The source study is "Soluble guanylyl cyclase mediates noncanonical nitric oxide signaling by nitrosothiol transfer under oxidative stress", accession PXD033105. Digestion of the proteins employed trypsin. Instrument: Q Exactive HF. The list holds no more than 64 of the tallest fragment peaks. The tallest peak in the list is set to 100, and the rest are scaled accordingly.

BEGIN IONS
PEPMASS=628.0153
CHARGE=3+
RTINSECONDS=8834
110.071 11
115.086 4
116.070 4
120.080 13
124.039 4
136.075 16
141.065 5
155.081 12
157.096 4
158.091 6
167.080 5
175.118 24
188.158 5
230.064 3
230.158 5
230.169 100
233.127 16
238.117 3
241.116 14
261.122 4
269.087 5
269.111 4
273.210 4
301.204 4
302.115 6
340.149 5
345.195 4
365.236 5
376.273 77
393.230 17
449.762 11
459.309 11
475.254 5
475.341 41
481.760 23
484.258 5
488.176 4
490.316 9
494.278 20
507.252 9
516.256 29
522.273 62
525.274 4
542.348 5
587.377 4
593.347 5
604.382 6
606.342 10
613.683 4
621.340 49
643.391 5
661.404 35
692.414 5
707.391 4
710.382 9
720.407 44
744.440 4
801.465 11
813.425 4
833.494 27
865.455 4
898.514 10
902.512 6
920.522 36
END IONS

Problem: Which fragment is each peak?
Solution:
  230.169 tag ion
  376.273 y1
  522.273 b2
  621.340 b3
  720.407 b4
  475.341 y2
  920.522 b6
  661.404 y4
  833.494 b5
  481.760 y7(2+)
  494.278 a2
  393.230 b1
  136.075 imm(Y)
  155.081 int(PG)
  449.762 y7-CH4SO(2+)
  801.465 y6-CH4SO
  898.514 y7-CH4SO
  604.382 y3
  302.115 int(PGM(ox))
  902.512 b6-H2O
  643.391 y4-H2O
  593.347 a3
  365.236 a1
  692.414 a4
  525.274 y8(2+)
  865.455 y6
  488.176 int(PGM(ox)GE)
  744.440 y5-CH4SO

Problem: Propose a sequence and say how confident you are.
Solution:
1) (tmt)-YEVVLSPGM(ox)GEVK(tmt)	firm